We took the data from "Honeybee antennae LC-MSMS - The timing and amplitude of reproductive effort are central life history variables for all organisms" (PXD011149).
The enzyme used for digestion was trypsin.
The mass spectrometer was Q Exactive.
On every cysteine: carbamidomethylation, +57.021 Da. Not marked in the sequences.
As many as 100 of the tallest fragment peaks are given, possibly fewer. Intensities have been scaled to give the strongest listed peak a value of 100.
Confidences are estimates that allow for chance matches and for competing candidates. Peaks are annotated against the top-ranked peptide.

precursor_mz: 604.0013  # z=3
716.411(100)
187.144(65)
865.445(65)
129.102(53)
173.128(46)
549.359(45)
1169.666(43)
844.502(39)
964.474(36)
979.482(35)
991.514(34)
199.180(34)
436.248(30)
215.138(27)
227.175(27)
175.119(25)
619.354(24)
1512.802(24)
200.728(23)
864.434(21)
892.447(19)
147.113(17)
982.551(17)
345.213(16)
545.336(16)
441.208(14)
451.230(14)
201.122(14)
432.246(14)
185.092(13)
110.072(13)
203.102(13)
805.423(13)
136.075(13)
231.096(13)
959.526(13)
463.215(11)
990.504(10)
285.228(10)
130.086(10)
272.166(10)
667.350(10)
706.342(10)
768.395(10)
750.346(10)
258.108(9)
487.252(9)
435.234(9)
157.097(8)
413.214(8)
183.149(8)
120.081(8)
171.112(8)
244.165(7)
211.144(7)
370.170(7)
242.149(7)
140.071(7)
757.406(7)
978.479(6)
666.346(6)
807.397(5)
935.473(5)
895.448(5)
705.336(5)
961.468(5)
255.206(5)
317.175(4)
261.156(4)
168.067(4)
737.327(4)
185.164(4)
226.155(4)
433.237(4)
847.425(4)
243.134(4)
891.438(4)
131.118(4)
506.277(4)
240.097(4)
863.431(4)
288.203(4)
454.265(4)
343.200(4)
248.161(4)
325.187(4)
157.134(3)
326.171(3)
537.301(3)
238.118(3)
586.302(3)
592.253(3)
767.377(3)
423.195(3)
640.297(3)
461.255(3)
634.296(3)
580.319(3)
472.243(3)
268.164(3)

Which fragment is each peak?
- immonium F, 120.081
- a2, 173.128
- y1, 175.119
- b2, 201.122
- internal-PID, 326.171
- internal-PSAN, 370.170
- internal-PSANA, 441.208
- internal-PIDK, 454.265
- y5, 619.354
- y6, 716.411
- y7, 844.502
- y8, 959.526
- y10, 1169.666
- y14, 1512.802

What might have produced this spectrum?
TVPSANAPIDKPPVFTR (high)

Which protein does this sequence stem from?
Adenylyl cyclase-associated protein 1 isoform X1 (LOC410158, A0A7M7R415), residues 619 to 635.

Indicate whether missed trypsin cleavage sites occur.
Zero.

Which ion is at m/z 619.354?
m/z 619.354 is labelled y5, which refers to the last 5 residues (PVFTR), charge 1+.

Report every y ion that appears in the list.
y1, y5, y6, y7, y8, y10 and y14.